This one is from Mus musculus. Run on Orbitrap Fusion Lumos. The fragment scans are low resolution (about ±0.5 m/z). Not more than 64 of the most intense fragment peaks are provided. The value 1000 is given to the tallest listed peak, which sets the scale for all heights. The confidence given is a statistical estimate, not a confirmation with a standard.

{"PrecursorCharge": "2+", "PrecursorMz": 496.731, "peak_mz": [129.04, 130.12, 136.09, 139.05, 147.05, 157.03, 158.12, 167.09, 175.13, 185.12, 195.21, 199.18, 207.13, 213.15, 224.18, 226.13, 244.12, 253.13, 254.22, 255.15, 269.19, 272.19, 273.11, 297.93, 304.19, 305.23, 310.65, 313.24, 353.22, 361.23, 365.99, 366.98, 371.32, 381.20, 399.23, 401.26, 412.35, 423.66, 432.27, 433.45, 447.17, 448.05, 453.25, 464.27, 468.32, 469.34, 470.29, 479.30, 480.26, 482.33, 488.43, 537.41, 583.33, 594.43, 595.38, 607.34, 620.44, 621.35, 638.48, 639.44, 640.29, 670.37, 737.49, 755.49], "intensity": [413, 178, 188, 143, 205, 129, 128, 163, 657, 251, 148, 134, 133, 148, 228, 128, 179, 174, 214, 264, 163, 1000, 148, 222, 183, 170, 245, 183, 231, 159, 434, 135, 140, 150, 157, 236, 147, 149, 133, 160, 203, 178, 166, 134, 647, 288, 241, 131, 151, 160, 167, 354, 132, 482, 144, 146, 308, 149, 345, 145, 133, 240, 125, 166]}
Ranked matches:
1. GAQTS[Phospho]PVPR [0.95]
Mods: phosphorylation on S5
Molecular formula: C38H66N13O16P
Explained intensity: 29%
Cleavages seen: 5 of 8
Protein match: Zinc finger protein 423 (Znf423, Q80TS5)
Residues: 1164-1172
Species: Mus musculus
Neutral mass: 991.447 Da
Peak labels: b_2 = 129.04, y_1 = 175.13, y_2-H2O = 254.22, y_2 = 272.19, y_3-H2O = 353.22, y_3 = 371.32, y_4 = 468.32, y_5-H3PO4 = 537.41, y_6-H3PO4 = 638.48, y_6-H3PO4+i = 639.44